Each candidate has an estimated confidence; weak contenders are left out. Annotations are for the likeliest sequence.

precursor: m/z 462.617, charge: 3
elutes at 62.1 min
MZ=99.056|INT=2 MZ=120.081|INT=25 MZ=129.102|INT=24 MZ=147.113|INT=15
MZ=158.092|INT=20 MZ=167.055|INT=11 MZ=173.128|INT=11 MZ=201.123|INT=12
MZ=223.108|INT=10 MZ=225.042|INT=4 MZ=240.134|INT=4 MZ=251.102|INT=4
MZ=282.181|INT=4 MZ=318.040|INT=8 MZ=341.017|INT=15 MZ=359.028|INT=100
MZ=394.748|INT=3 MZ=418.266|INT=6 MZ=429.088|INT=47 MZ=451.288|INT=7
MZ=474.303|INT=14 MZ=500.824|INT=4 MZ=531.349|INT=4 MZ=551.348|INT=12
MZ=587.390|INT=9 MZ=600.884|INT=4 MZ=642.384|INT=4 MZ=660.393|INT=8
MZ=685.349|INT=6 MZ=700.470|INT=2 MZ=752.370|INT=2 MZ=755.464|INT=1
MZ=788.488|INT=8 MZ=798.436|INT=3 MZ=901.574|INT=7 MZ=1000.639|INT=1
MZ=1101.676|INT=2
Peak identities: {"y1-H2O": 129.102, "y1": 147.113, "a2": 158.092, "y4-NH3(2+)": 201.123, "y7(2+)": 394.748, "y4": 418.266, "y8(2+)": 451.288, "y9(2+)": 500.824, "y5": 531.349, "y10(2+)": 551.348, "y11(2+)": 600.884, "y6-H2O": 642.384, "y6": 660.393, "y7": 788.488, "y8": 901.574, "y9": 1000.639}
Suggested sequence: NAVTVLKELSAIK 0.99
Calculated monoisotopic mass: 1384.8290 Da
Intensity explained: 33%
Cleavages seen: 9 of 12
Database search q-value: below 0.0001
Source protein: SKA complex subunit 2 (Ska2, Q9CR46)
Position in protein: 42-54
Taxon: Mus musculus
Order taken from the database: N1-A2, S10-I12

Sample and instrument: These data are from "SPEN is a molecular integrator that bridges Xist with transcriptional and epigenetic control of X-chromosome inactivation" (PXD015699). The material is from Mus musculus. Sample details: material: nuclear extract; extract: GFP-trap immunoprecipitate. The peptides result from digestion with trypsin. Instrument = Q Exactive HF-X; fragmentation = HCD.